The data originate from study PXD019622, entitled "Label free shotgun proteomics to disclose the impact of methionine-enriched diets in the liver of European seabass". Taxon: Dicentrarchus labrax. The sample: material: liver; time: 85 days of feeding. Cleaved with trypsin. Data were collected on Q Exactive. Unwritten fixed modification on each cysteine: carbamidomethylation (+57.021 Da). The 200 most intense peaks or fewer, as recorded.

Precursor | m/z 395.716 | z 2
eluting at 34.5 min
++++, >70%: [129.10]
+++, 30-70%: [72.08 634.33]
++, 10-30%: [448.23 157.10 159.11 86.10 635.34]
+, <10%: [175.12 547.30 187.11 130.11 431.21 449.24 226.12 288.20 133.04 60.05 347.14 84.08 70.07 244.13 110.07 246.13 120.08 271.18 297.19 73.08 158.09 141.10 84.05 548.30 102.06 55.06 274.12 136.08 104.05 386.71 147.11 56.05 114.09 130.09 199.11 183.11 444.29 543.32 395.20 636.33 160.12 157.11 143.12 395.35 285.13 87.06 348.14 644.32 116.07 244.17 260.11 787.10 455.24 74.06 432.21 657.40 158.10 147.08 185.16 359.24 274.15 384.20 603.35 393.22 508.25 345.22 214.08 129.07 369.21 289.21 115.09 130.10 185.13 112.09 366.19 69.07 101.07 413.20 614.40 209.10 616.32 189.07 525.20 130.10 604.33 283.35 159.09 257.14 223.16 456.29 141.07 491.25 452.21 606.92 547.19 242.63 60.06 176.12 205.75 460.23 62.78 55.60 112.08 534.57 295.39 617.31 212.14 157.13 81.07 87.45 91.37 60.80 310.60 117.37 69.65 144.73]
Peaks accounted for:
175.12: y1+
288.20: y2+
448.23: y3+
547.30: y4+
274.15: y4++
634.33: y5+
157.10: b2+
244.13: b3+
157.11: y1-H2O+
158.09: y1-NH3+
271.18: y2-NH3+
431.21: y3-NH3+
617.31: y5-NH3+
226.12: b3-H2O+
129.10: a2+
386.71: precursor-H2O++
159.11: internal-VS-CO
187.11: internal-VS
246.13: internal-CL-CO
260.11: internal-VC
274.12: internal-CL
347.14: internal-SVC
460.23: internal-SVCL
60.05: immonium S
72.08: immonium V
86.10: immonium L/I
112.09: immonium R-NH3
133.04: immonium C(cam)
73.08: immonium V iso1
160.12: internal-VS-CO iso1
176.12: y1+ iso1
289.21: y2+ iso1
348.14: internal-SVC iso1
432.21: y3-NH3+ iso1
449.24: y3+ iso1
548.30: y4+ iso1
635.34: y5+ iso1
636.33: y5+ iso2
Match: GVSVCLR, probability 98%
PTMs: only the fixed ones
Chemical formula: C32H59N11O10S
Calculated mass: 789.4167 Da
Intensity explained: 81%
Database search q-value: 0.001
Neutral mass: 789.417 Da
Stretches of unproven order: G1-V2